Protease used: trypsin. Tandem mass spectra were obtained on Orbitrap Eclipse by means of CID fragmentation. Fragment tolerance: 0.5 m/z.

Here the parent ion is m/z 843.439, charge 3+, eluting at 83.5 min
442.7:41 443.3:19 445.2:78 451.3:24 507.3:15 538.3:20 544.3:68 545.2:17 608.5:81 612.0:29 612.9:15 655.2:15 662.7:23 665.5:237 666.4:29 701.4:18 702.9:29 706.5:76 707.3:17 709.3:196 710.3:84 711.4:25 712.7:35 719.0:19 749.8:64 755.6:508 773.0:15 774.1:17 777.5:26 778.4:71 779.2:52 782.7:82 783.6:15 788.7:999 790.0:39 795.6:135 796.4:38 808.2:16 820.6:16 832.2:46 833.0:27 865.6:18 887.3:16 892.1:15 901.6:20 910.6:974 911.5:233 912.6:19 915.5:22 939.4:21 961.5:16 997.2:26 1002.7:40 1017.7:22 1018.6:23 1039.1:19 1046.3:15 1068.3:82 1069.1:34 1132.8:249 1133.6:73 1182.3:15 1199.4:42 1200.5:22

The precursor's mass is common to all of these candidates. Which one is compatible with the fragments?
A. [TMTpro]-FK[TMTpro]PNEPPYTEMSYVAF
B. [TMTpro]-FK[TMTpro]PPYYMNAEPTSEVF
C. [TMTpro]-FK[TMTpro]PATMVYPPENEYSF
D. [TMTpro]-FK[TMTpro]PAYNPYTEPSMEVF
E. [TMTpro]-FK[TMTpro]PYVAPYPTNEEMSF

[TMTpro]-FK[TMTpro]PAYNPYTEPSMEVF, labeled D. Count of matched b and y ions: 5 for A, 7 for B, 6 for C, 14 for D and 5 for E.

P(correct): 0.99
Ion assignments:
b5^2 608.5
b6^2 665.5
y6 709.3
y6 M+1 710.3
b8^2 795.6
b10^2 910.6
y8 939.4
b12^2 1002.7
b13^2 1068.3
b14^2 1132.8